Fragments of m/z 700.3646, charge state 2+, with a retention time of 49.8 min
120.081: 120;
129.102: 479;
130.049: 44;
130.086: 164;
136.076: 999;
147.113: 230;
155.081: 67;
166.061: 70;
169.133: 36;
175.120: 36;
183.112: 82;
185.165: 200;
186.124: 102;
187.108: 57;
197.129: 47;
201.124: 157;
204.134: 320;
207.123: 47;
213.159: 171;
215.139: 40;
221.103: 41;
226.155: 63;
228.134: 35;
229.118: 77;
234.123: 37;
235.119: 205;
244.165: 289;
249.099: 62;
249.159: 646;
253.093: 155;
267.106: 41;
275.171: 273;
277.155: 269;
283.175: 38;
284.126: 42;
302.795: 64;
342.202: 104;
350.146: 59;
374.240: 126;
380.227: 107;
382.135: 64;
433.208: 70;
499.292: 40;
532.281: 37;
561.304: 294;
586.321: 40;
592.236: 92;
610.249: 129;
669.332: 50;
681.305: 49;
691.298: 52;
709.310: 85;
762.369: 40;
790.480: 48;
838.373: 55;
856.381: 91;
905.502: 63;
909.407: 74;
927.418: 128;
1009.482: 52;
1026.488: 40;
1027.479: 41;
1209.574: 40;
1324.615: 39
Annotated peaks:
- 120.081: Imm-F
- 129.102: y1-H2O
- 130.086: y1-NH3
- 147.113: y1
- 186.124: y2-H2O
- 187.108: y2-NH3
- 201.124: a2
- 204.134: y2
- 228.134: int(VAG)
- 229.118: b2
- 275.171: y3
- 374.240: y4
- 382.135: int(EHD)
- 433.208: int(DVFA)
- 592.236: b5-H2O
- 610.249: b5
- 691.298: b6-H2O
- 709.310: b6
- 790.480: y8
- 838.373: b7-H2O
- 856.381: b7
- 905.502: y9
- 909.407: b8-H2O
- 927.418: b8
- 1026.488: b9
Match: EVEHDVFAVVAGK
Match confidence: 99%
Molecular formula: C63H98N16O20
Precursor mass error: +0.2 ppm
Backbone bonds with an ion: 10 of 12
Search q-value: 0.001
Cleavage: one end was not made by the enzyme
Order taken from the database: E1-V2, E3-H4

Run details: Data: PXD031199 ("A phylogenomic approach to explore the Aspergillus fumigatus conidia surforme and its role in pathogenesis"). The sample: material: conidial surface peptides (trypsin shaving); medium: potato dextrose agar. Protease for the digest: trypsin. Acquisition instrument: Q Exactive HF.